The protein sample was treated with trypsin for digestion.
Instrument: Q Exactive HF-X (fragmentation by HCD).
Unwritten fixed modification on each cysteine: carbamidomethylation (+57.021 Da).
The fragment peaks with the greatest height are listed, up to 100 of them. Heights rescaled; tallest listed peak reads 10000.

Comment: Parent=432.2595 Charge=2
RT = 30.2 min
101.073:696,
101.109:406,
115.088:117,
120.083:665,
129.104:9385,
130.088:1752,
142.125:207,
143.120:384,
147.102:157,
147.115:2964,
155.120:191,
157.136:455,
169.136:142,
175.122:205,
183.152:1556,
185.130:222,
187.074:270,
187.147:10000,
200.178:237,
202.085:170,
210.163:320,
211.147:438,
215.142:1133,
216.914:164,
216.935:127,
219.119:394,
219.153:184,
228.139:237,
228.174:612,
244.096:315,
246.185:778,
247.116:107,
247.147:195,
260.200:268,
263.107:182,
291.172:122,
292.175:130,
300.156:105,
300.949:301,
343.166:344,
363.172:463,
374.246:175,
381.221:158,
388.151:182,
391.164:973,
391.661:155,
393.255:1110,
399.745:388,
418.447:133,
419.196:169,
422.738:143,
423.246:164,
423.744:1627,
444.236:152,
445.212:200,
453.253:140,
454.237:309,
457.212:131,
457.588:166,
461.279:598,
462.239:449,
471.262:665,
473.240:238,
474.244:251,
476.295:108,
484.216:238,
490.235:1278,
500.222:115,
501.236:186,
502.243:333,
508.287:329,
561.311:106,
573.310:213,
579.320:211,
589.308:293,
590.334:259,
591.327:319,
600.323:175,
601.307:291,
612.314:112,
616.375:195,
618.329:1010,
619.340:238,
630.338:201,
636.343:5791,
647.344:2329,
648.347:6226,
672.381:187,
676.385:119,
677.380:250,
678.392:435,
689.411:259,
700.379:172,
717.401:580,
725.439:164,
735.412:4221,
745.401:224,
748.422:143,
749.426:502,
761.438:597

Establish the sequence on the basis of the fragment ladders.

The precursor at m/z 432.2595, charge 2+, has a neutral mass of 862.504 Da.

y ions in order from the C-terminus, measured from water plus a proton (19.018):
y1 147.115: +128.097 = K
y2 246.185: +99.070 = V
y3 393.255: +147.070 = F
y4 508.287: +115.032 = D
y5 579.320: +71.033 = A
y6 636.343: +57.023 = G
y7 735.412: +99.069 = V
Last y -> MH+ (whole peptide): 128.10 = K

b ladder (N-terminus first), start = proton (1.007):
b2 228.174: +227.167 = a gap that could be K + V
b ion 471.262: +243.088 = a gap that could be D + Q, or E + N, or G + W
b ion 618.329: +147.067 = F
b ion 717.401: +99.072 = V
Remaining mass between the last b ion and MH+ - H2O: 128.10 = K

The assignment is KVGADFVK, and calculation gives its mass as 862.491 Da.

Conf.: firm
Annotated peaks: 101.109 (a_1), 120.083 (imm(F)), 129.104 (y_1-18), 130.088 (y_1-17), 147.115 (y_1), 200.178 (a_2), 210.163 (b_2-18), 211.147 (b_2-17), 228.139 (internal-VGA), 228.174 (b_2), 244.096 (internal-GAD), 246.185 (y_2), 343.166 (internal-VGAD), 391.164 (internal-GADF), 393.255 (y_3), 423.744 (p-17^2), 453.253 (b_5-18), 454.237 (b_5-17), 471.262 (b_5), 508.287 (y_4), 561.311 (y_5-18), 579.320 (y_5), 590.334 (a_6), 600.323 (b_6-18), 601.307 (b_6-17), 618.329 (b_6), 636.343 (y_6), 689.411 (a_7), 700.379 (b_7-17), 717.401 (b_7), 735.412 (y_7)